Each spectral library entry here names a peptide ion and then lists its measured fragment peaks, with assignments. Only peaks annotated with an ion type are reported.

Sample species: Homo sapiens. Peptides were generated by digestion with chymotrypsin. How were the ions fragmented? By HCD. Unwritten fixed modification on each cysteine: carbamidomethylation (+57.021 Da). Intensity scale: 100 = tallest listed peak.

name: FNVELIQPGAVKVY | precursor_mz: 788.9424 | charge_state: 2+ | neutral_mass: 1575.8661
136.076	28 Imm-Y
182.081	9 y1
201.123	8 VE-28 internal
214.119	8 NV internal
226.119	11 QP internal
228.171	12 VK internal
229.118	13 VE internal
234.124	8 a2
245.092	15 b2-17
262.119	100 b2
325.187	24 PGAV internal
342.202	14 VEL internal
343.161	9 NVE internal
361.187	31 b3
409.245	28 y3
453.282	37 PGAVK internal
456.246	13 NVEL internal
473.203	13 b4-17
490.230	21 b4
508.313	9 y4
552.351	28 PGAVKV internal
575.319	9 a5
586.288	12 b5-17
603.314	25 b5
699.373	8 b6-17
716.398	11 b6
733.424	98 y7
844.458	36 b7
861.482	11 y8
974.567	27 y9
1087.650	28 y10
1216.692	38 y11
1315.760	23 y12
END
Reliability: 0.99

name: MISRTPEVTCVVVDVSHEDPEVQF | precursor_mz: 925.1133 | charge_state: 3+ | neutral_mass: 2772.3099
166.086	11 y1
227.103	11 PE internal
228.134	13 VQ internal
276.134	52 y2-18
277.118	41 y2-17
294.145	27 y2
326.171	8 PEV internal
382.136	6 HED internal
454.230	6 PEVQ internal
469.168	10 SHED internal
588.282	6 b10(2+)
619.310	10 y5
637.816	8 b11(2+)
687.350	6 b12(2+)
815.409	8 b7
914.478	14 b8
946.972	5 b17-18(2+)
1015.525	9 b9
1020.499	18 b18(2+)
1069.005	7 b19-18(2+)
1069.507	11 b19-17(2+)
1078.013	93 b19(2+)
1126.539	6 b20(2+)
1175.553	9 b10
1182.055	6 b21-18(2+)
1191.060	100 b21(2+)
1240.594	34 b22(2+)
1246.629	7 a11
1274.624	16 b11
1304.628	7 b23(2+)
1373.692	12 b12
1472.760	14 b13
1587.786	18 b14
1686.856	12 b15
1773.887	9 b16
END
Reliability: 0.99

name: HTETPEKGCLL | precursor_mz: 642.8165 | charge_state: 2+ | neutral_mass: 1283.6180
239.114	100 b2
451.194	31 b4-18
469.206	36 b4
520.727	21 b9(2+)
577.271	25 b10(2+)
590.334	26 y5
633.812	90 prec-18(2+)
695.302	19 b6
816.430	73 y7
917.476	29 y8
1046.520	28 y9
1147.567	45 y10
END
Reliability: 0.99

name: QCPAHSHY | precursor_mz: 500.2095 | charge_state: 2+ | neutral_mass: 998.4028
101.071	13 a1
110.071	40 Imm-H
133.043	6 Imm-C(cam)
136.076	19 Imm-Y
141.102	5 PA-28 internal
169.097	5 PA internal
182.081	11 y1
197.104	7 HS-28 internal
225.098	27 HS internal
261.102	15 a2
271.086	22 b2-18
272.070	28 b2-17
289.097	29 b2
301.130	6 y2-18
306.156	15 PAH internal
319.140	47 y2
356.165	34 y6(2+)
362.157	4 HSH internal
369.123	7 b3-17
393.189	19 PAHS internal
400.667	12 b7-18(2+)
406.173	34 y3
409.672	17 b7(2+)
436.180	5 y7(2+)
439.177	9 b4-18
491.204	30 prec-18(2+)
491.699	27 prec-17(2+)
525.221	10 y4-18
530.248	23 PAHSH internal
543.232	29 y4
576.235	12 b5-18
577.220	5 b5-17
614.269	17 y5
663.267	8 b6-18
664.253	4 b6-17
693.311	17 y6-18
711.321	100 y6
801.311	5 b7-17
END
Reliability: 0.99